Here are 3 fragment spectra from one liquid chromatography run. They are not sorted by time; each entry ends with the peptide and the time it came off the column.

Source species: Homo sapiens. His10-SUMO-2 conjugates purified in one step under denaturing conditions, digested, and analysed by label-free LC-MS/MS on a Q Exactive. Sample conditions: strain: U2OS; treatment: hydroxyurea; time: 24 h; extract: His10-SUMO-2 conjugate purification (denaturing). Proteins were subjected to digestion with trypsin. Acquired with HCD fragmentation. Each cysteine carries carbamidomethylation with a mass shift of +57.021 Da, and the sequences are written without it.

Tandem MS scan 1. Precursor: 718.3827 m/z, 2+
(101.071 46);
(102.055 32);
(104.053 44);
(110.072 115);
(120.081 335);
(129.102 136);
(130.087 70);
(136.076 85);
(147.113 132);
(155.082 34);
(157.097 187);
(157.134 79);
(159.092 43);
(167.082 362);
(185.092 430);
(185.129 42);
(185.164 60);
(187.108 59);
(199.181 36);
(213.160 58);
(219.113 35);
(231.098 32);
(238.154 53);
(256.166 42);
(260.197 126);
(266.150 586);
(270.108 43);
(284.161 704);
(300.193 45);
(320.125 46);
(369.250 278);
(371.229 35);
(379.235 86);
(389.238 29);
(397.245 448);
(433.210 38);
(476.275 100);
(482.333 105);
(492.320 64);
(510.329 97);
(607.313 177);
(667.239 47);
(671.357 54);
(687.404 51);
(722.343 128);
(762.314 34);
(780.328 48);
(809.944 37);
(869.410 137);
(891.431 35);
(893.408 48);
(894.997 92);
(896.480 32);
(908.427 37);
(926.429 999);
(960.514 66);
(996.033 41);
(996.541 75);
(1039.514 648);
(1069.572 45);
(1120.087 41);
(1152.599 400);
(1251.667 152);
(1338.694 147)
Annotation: y1 (147.113) | y2 (260.197) | y3 (389.238) | y4 (476.275) | y5 (607.313) | y6 (722.343) | y7 (869.410) | y8 (926.429) | y9 (1039.514) | y10 (1152.599) | y11 (1251.667) | y12 (1338.694) | b2 (185.092) | b3 (284.161) | b4 (397.245) | b5 (510.329) | y1-H2O (129.102) | y1-NH3 (130.087) | y3-H2O (371.229) | y8-H2O (908.427) | b2-H2O (167.082) | b3-H2O (266.150) | b4-H2O (379.235) | b5-H2O (492.320) | a2 (157.097) | a3 (256.166) | a4 (369.250) | a5 (482.333) | internal VL-CO (185.164) | internal SV (187.108) | internal VL (213.160) | internal SVL (300.193) | internal GFD (320.125) | internal LGFD (433.210) | imm E (102.055) | imm M (104.053) | imm F (120.081)
Top hit: PSVLLGFDMSELK [very high, 99%]
Eluted at 80.6 min

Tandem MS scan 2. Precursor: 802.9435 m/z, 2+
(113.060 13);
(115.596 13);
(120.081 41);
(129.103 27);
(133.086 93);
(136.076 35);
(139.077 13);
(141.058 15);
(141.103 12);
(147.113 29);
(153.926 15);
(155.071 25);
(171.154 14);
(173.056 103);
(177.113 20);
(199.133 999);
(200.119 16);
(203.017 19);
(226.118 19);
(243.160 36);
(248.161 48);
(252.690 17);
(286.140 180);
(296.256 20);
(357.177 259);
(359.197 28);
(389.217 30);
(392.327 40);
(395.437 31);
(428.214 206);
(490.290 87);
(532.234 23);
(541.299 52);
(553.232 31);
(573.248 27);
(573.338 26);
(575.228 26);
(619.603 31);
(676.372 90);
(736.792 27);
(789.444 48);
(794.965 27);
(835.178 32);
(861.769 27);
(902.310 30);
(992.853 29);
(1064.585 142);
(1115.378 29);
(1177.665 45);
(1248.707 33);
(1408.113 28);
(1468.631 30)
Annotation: y1 (147.113) | y2 (248.161) | y4 (490.290) | y5 (676.372) | y6 (789.444) | y8 (1064.585) | y9 (1177.665) | y10 (1248.707) | b1 (173.056) | b2 (286.140) | b3 (357.177) | b4 (428.214) | b5 (541.299) | y1-H2O (129.103) | y3-H2O (359.197) | internal LFQ (389.217) | imm F (120.081)
Top hit: (carb)-ELAALFQLWLETK [high, 90%]
Eluted at 103.4 min

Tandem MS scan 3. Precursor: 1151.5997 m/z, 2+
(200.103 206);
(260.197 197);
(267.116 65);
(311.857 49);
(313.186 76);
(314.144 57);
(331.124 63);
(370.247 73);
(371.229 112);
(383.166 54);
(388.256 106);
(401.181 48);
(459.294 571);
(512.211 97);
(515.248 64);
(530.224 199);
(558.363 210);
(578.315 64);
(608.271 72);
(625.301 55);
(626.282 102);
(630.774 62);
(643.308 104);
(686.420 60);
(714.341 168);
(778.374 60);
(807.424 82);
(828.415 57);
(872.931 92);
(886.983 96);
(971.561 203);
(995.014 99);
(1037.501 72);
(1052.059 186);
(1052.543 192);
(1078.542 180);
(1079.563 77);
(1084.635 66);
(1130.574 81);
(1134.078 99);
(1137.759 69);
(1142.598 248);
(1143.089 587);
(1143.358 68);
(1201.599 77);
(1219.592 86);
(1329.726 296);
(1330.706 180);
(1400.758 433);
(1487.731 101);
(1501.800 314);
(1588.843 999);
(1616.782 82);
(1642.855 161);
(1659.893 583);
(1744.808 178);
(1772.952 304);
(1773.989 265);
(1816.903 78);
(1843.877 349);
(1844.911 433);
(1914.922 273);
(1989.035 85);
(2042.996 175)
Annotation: y2 (260.197) | y3 (388.256) | y4 (459.294) | y5 (558.363) | y6 (686.420) | y8 (971.561) | y9 (1084.635) | y11 (1329.726) | y12 (1400.758) | y13 (1501.800) | y14 (1588.843) | y15 (1659.893) | y16 (1772.952) | y16²⁺ (886.983) | y18 (1989.035) | y18²⁺ (995.014) | y19²⁺ (1052.059) | b2 (200.103) | b3 (314.144) | b4 (401.181) | b5 (530.224) | b6 (643.308) | b7 (714.341) | b14 (1487.731) | b15 (1616.782) | b16 (1744.808) | b16²⁺ (872.931) | b17 (1843.877) | b18 (1914.922) | b19 (2042.996) | b20²⁺ (1078.542) | y3-H2O (370.247) | y3-NH3 (371.229) | y15-NH3 (1642.855) | b4-H2O (383.166) | b5-H2O (512.211) | b6-H2O (625.301) | b6-NH3 (626.282) | precursor-H2O²⁺ (1142.598) | precursor-NH3²⁺ (1143.089) | internal AQL (313.186) | internal NSE (331.124)
Top hit: AQNSELASTANMLREQVAQLK [very high, 99%]
Eluted at 74.0 min